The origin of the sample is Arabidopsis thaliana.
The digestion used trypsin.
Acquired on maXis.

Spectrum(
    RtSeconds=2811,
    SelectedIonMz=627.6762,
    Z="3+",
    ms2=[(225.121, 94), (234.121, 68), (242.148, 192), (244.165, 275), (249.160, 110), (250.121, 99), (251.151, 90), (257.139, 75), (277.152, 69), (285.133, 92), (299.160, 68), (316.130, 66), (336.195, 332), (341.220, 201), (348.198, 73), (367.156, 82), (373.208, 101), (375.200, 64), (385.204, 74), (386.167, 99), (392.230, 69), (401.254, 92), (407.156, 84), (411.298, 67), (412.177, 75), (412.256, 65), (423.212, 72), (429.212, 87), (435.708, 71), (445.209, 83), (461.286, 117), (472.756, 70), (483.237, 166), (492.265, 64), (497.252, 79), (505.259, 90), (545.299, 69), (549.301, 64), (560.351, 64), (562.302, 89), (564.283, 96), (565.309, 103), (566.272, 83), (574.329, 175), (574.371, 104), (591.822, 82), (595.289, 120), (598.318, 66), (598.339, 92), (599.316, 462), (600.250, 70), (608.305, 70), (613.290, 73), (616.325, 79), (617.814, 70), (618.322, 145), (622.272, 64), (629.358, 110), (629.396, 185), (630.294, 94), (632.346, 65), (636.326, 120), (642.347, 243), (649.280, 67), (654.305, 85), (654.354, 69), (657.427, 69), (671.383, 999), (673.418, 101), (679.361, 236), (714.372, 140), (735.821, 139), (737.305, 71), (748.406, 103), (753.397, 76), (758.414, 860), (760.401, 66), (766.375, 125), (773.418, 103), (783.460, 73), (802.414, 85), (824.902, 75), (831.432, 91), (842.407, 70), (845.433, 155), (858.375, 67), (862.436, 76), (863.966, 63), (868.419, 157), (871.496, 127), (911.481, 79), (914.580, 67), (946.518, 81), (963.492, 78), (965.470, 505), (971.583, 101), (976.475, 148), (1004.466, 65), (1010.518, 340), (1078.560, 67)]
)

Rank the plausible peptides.
- LHPAM[Oxidation]LPSFISPSLAQR: near certain, 99%

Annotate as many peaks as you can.
574.329 y5
671.383 y6
336.195 y6++
758.414 y7
871.496 y8
251.151 b2
348.198 b3
566.272 b5
679.361 b6
1010.518 b9
562.302 b10++
654.354 b12++
845.433 b8-H2O
423.212 b8-H2O++
946.518 b9-CH4SO
316.130 PAM[Oxidation] internal
445.209 M[Oxidation]LPS internal

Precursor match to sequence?
Theoretical m/z = 627.6732, thus error = +4.7 ppm.

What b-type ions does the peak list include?
b2, b3, b5, b6, b9, b10 and b12.

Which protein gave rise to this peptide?
Gamma-tubulin complex component 3 (GCP3, Q9FG37), residues 408 to 424; it is shared, with other genes numbering 2.

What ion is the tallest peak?
What appears at m/z 671.383 is y6, namely the last 6 residues (PSLAQR), charge 1+.